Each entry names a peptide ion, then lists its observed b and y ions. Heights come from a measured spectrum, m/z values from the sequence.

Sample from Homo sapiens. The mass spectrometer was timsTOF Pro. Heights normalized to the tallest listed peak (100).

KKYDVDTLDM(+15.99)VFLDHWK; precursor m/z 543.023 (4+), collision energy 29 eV
(333.192 55)[y2] (375.195 49)[b6++] (420.261 7)[b3] (423.219 22)[y6++] (425.719 86)[b7++]
(470.251 34)[y3] (472.753 54)[y7++] (535.287 30)[b4] (539.774 100)[b9++] (585.278 61)[y4]
(613.292 34)[b10++] (634.356 35)[b5] (660.326 65)[y10++] (662.826 34)[b11++] (698.362 45)[y5]
(710.850 40)[y11++] (749.383 32)[b6] (845.430 36)[y6] (850.416 20)[b14++] (944.499 53)[y7]
(963.515 37)[b8] (1078.542 29)[b9] (1091.534 7)[y8] (1225.577 26)[b10]

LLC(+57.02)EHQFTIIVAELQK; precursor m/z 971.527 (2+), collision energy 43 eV
(227.175 36)[b2] (275.171 75)[y2] (387.206 44)[b3] (388.255 60)[y3] (516.249 62)[b4]
(517.298 45)[y4] (588.335 38)[y5] (653.308 55)[b5] (687.404 31)[y6] (781.366 100)[b6]
(800.488 30)[y7] (913.572 8)[y8] (928.435 46)[b7] (1014.619 16)[y9] (1029.482 7)[b8]
(1142.566 27)[b9] (1161.688 28)[y10] (1255.650 40)[b10] (1289.746 7)[y11] (1354.719 32)[b11]
(1554.798 9)[b13]

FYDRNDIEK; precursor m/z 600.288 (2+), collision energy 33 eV
(276.155 60)[y2] (311.139 40)[b2] (389.239 24)[y3] (426.166 16)[b3] (504.266 52)[y4]
(582.267 13)[b4] (618.309 19)[y5] (696.310 31)[b5] (774.410 13)[y6] (811.337 100)[b6]
(889.437 19)[y7] (924.421 25)[b7] (1052.501 15)[y8] (1053.464 48)[b8]

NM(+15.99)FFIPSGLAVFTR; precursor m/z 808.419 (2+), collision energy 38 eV
(262.086 33)[b2] (409.154 68)[b3] (423.235 15)[y3] (522.303 6)[y4] (556.222 78)[b4]
(593.341 13)[y5] (669.307 45)[b5] (763.446 17)[y7] (766.359 11)[b6] (850.478 14)[y8]
(947.531 100)[y9] (1060.615 22)[y10] (1094.534 3)[b10] (1207.683 10)[y11] (1354.752 3)[y12]

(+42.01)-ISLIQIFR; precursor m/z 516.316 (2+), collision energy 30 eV
(243.134 64)[b2] (322.187 12)[y2] (356.218 9)[b3] (435.271 44)[y3] (563.330 61)[y4]
(676.414 80)[y5] (710.445 61)[b6] (789.498 100)[y6] (876.530 52)[y7]

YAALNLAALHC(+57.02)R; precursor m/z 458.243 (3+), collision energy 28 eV
(235.108 35)[b2] (293.150 25)[y4++] (306.145 17)[b3] (328.668 25)[y5++] (335.150 17)[y2]
(364.187 23)[y6++] (420.729 39)[y7++] (472.209 69)[y3] (477.751 20)[y8++] (533.272 16)[b5]
(534.293 38)[y9++] (585.293 25)[y4] (646.356 8)[b6] (656.330 48)[y5] (717.393 15)[b7]
(727.367 100)[y6] (840.451 37)[y7] (954.494 10)[y8] (1067.578 9)[y9]

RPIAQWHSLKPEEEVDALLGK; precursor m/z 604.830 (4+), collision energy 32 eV
(204.134 39)[y2] (317.218 100)[y3] (430.302 37)[y4] (438.282 31)[b4] (445.243 52)[b7++]
(488.759 56)[b8++] (501.340 44)[y5] (545.301 52)[b9++] (566.341 54)[b5] (600.311 35)[y11++]
(609.349 33)[b10++] (616.366 62)[y6] (657.875 20)[b11++] (715.435 41)[y7] (722.396 51)[b12++]
(752.420 34)[b6] (764.417 54)[y14++] (786.918 30)[b13++] (832.946 38)[y15++] (844.477 34)[y8]
(851.439 56)[b14++] (958.487 42)[b16++] (976.511 28)[b8] (994.005 51)[b17++] (1050.547 17)[b18++]
(1089.595 67)[b9] (1217.690 20)[b10]